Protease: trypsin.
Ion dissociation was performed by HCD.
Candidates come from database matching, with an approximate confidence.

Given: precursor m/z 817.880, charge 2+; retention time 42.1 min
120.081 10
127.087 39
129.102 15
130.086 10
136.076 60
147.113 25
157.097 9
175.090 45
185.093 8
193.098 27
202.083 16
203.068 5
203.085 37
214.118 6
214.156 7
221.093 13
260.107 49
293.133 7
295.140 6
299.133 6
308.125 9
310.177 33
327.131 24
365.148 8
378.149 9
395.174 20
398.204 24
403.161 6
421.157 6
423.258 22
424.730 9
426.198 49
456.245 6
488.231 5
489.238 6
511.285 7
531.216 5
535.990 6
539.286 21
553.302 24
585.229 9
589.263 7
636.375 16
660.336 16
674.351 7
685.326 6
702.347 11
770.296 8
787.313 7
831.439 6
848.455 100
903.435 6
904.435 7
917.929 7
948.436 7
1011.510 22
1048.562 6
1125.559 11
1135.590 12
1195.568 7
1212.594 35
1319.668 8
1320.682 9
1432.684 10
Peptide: AMGYSNYPDNVIYK (secure, 99%)
Modifications: none; Chemical formula: C74H107N17O23S; Intensity explained: 67%; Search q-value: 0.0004; Observed mass: 1633.745 Da; Cleavage: one end was not made by the enzyme; Residues whose order the peaks leave open: A1-M2, P8-D9, N10-V11
Matched peaks:
  848.455 y7
  136.076 imm Y
  426.198 int. PDNV
  260.107 b3
  175.090 a2
  203.085 b2
  1212.594 y10
  310.177 y2
  193.098 int. GY-28
  147.113 y1
  327.131 int. PDN
  1011.510 y8
  423.258 y3
  539.286 int. PDNVI
  636.375 y5
  202.083 int. SN
  129.102 y1-18
  221.093 int. GY
  702.347 int. PDNVIY
  1125.559 y9
  130.086 y1-17
  1432.684 y12
  308.125 int. GYS
  424.730 y7(2+)
  365.148 int. YSN
  787.313 b7
  1195.568 y10-17
  214.118 int. NV